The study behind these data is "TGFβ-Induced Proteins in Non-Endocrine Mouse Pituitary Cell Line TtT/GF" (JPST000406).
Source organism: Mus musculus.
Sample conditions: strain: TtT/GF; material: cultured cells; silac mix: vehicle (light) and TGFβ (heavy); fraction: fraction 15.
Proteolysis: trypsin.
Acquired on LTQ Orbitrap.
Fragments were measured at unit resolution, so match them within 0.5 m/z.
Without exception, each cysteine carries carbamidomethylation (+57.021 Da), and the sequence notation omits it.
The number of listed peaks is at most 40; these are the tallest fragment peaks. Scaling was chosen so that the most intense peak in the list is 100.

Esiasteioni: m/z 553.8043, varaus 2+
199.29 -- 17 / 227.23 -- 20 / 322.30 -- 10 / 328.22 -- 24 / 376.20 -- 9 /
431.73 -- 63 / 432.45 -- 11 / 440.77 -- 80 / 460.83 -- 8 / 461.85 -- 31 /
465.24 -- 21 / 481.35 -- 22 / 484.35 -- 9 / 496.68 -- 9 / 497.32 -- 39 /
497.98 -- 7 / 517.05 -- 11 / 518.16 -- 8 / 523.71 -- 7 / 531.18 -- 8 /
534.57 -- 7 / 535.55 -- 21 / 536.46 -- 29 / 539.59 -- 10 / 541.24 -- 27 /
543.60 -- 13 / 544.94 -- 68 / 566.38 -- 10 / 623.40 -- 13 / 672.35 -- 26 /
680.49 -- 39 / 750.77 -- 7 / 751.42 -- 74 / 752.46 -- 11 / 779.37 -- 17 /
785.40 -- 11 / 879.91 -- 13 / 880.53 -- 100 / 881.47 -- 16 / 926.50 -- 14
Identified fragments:
- 465.24: y3 +HFR[Label:13C(6)]
- 680.49: y5 +QS
- 751.42: y6 +A
- 376.20: y6++
- 880.53: y7 +E
- 440.77: y7++
- 497.32: y8++ +L
- 227.23: b2 +LL
- 779.37: b7
- 926.50: b8 +F
- 431.73: y7-H2O++
- 199.29: a2
- 328.22: y2 or a3
- 544.94: precursor-H2O++
- 752.46: y6 isotope
- 881.47: y7 isotope
Best match: LLEAQSHFR[Label:13C(6)]
Certainty: confident
PTMs: a heavy SILAC label on R9
Formula: C43[13C]6H77N15O14
Theoretical neutral mass: 1105.5976 Da
Mass error: -3.2 ppm
Protein's organism: Mus musculus
Residues the ladder does not order: Q5-S6